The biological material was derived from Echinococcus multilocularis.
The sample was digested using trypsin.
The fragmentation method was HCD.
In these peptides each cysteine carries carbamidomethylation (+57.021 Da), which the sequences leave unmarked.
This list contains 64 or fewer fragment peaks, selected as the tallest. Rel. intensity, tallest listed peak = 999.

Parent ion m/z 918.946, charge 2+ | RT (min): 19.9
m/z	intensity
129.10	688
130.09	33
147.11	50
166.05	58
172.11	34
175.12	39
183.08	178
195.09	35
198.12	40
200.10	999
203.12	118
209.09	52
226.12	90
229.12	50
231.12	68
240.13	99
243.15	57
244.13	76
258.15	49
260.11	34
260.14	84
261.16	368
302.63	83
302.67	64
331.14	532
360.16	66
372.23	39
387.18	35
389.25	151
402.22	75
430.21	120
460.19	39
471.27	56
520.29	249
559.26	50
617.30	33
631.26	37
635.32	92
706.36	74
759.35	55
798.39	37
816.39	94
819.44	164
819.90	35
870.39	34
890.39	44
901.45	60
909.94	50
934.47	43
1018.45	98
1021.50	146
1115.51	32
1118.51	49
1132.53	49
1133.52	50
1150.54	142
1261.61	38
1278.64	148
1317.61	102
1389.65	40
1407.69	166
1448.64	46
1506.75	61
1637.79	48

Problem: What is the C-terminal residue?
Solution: Lysine [K].

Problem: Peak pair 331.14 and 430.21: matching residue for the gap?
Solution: The observed gap, 99.07, agrees with the residue mass of valine (V), 99.07.

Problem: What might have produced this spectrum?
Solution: AQMVEKESDLADMKNK (prob. 99%)

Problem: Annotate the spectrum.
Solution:
| m/z | ion |
|---|---|
| 147.11 | y1 |
| 261.16 | y2 |
| 389.25 | y3 |
| 520.29 | y4 |
| 635.32 | y5 |
| 706.36 | y6 |
| 819.44 | y7 |
| 934.47 | y8 |
| 1021.50 | y9 |
| 1150.54 | y10 |
| 1278.64 | y11 |
| 1407.69 | y12 |
| 1506.75 | y13 |
| 1637.79 | y14 |
| 200.10 | b2 |
| 331.14 | b3 |
| 430.21 | b4 |
| 559.26 | b5 |
| 816.39 | b7 |
| 1018.45 | b9 |
| 1317.61 | b12 |
| 1448.64 | b13 |
| 129.10 | y1-H2O |
| 130.09 | y1-NH3 |
| 243.15 | y2-H2O |
| 244.13 | y2-NH3 |
| 372.23 | y3-NH3 |
| 1132.53 | y10-H2O |
| 1133.52 | y10-NH3 |
| 1261.61 | y11-NH3 |
| 183.08 | b2-NH3 |
| 798.39 | b7-H2O |
| 172.11 | a2 |
| 402.22 | a4 |
| 909.94 | precursor-H2O++ |
| 203.12 | MV-CO internal |
| 229.12 | VE internal |
| 231.12 | MV internal |
| 240.13 | EK-H2O internal |
| 258.15 | EK internal |
| 260.14 | MK internal |
| 360.16 | MVE internal |

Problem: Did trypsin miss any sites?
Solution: 2 missed, following K6 and K14.

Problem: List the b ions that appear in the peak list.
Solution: b2, b3, b4, b5, b7, b9, b12 and b13.